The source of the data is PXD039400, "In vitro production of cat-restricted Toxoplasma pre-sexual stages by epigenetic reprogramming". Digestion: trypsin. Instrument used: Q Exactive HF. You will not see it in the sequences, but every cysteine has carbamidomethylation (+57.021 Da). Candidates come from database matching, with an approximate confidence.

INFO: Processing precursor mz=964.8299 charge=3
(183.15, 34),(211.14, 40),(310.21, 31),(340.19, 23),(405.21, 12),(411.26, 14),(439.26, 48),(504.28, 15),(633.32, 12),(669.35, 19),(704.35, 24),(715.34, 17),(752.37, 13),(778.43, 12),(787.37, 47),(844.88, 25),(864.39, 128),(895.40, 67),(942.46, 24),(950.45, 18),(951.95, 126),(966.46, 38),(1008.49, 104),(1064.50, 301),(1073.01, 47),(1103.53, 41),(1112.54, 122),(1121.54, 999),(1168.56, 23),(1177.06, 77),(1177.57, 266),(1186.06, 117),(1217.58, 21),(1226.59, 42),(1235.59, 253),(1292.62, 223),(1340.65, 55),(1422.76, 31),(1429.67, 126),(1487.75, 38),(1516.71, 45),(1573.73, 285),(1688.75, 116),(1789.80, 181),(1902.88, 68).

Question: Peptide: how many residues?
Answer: Residues: 26.

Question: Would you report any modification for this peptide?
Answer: Nope.

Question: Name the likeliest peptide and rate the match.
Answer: LVPIVEPEILTDGSHDITVCAEVTER (99%)

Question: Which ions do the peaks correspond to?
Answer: 183.15 (int PI-28) | 211.14 (int PI) | 310.21 (b3) | 340.19 (int PEI) | 405.21 (y3) | 439.26 (int PIVE) | 504.28 (y4) | 633.32 (y5) | 669.35 (int PEILTD) | 704.35 (y6) | 715.34 (y12(2+)) | 787.37 (y14(2+)) | 844.88 (y15(2+)) | 864.39 (y7) | 895.40 (y16(2+)) | 951.95 (y17(2+)) | 1008.49 (y18(2+)) | 1064.50 (y9) | 1073.01 (y19(2+)) | 1112.54 (y20-18(2+)) | 1121.54 (y20(2+)) | 1177.06 (y21-18(2+)) | 1177.57 (y10) | 1186.06 (y21(2+)) | 1226.59 (y22-18(2+)) | 1235.59 (y22(2+)) | 1292.62 (y11) | 1340.65 (y24(2+)) | 1429.67 (y12) | 1516.71 (y13) | 1573.73 (y14) | 1688.75 (y15) | 1789.80 (y16) | 1902.88 (y17)

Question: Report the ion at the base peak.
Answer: The ion at m/z 1121.54 is y20(2+), corresponding to the last 20 residues (PEILTDGSHDITVCAEVTER), charge 2+.

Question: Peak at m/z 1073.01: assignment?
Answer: The signal at m/z 1073.01 is annotated y19(2+): the last 19 residues (EILTDGSHDITVCAEVTER), charge 2+.

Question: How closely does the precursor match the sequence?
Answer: The error is +3.2 ppm relative to the theoretical m/z of 964.8268.

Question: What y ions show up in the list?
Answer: y3, y4, y5, y6, y7, y9, y10, y11, y12, y13, y14, y15, y16, y17, y18, y19, y20, y21, y22 and y24.